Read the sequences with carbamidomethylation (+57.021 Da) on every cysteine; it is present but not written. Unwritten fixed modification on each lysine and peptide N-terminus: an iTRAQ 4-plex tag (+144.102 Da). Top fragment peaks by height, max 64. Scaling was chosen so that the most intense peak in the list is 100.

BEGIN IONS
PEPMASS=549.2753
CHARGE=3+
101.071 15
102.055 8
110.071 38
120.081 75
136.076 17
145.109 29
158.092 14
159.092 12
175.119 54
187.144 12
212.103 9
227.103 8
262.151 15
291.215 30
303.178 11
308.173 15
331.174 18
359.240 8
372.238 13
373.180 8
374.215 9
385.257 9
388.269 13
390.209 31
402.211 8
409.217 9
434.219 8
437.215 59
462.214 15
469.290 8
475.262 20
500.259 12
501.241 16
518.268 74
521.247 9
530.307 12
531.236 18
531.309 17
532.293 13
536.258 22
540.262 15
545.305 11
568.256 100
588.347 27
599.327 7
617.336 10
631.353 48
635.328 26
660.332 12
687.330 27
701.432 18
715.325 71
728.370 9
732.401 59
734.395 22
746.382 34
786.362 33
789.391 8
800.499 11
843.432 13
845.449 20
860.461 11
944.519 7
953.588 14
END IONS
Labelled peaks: immonium Q 101.071, immonium E 102.055, immonium F 120.081, immonium Y 136.076, intact tag 145.109, y1-NH3 158.092, y1 175.119, y2 262.151, b1 308.173, y3-NH3 373.180, y3 390.209, a2 409.217, b2 437.215, y4-H2O 500.259, y4-NH3 501.241, y4 518.268, a3 540.262, b3 568.256, y5 631.353, a4 687.330, b4 715.325, y6 732.401, b5 786.362, y7-NH3 843.432, y7 860.461
Match: YEMFAQTLQQSR (confidence 99%)
PTMs: only the fixed ones | Calculated mass: 1644.8052 Da | Precursor mass error: -0.7 ppm | Intensity explained: 59% | Bond coverage: 11 of 11 | Protein: Transitional endoplasmic reticulum ATPase (Vcp, Q01853) | Position in protein: 755-766 | Taxon: Mus musculus | Observed mass: 1644.804 Da

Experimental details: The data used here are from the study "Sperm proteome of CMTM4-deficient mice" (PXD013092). The sample was sourced from Mus musculus. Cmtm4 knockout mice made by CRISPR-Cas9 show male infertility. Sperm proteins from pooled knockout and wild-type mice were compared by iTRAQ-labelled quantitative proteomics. Sample conditions: material: sperm; itraq mix: Cmtm4 knockout and wild type. Protease used: trypsin. Data acquired on Q Exactive.